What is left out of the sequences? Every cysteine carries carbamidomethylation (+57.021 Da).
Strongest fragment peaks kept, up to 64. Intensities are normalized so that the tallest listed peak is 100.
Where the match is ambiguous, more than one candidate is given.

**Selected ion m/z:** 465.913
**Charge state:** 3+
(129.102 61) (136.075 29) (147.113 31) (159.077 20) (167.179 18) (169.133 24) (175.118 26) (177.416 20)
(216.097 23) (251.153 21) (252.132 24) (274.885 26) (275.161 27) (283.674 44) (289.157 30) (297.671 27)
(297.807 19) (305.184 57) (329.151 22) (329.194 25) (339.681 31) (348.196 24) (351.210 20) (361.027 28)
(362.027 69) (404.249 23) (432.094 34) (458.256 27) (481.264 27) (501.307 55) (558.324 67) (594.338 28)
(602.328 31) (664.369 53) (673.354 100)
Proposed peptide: KHTNLEDGPVASK (0.99)
Molecular formula: C59H98N18O21
Calculated mass: 1394.7154 Da
Explained intensity: 42%
Backbone bonds with an ion: 7 of 12
Order not fixed by the main ion series: K1-L5, A11-S12
Peak annotations: y1-H2O = 129.102 | y1 = 147.113 | y5++ = 251.153 | b5-NH3++ = 289.157 | b5++ = 297.671 | y3 = 305.184 | y4 = 404.249 | y5 = 501.307 | y6 = 558.324 | b5 = 594.338 | y7 = 673.354

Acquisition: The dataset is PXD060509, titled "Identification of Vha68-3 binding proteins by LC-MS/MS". Sample: Drosophila melanogaster. enzyme=trypsin. Data acquired on Orbitrap Fusion Lumos. The peak lists were processed by MaxQuant, which moves fragments of known charge to their 1+ m/z.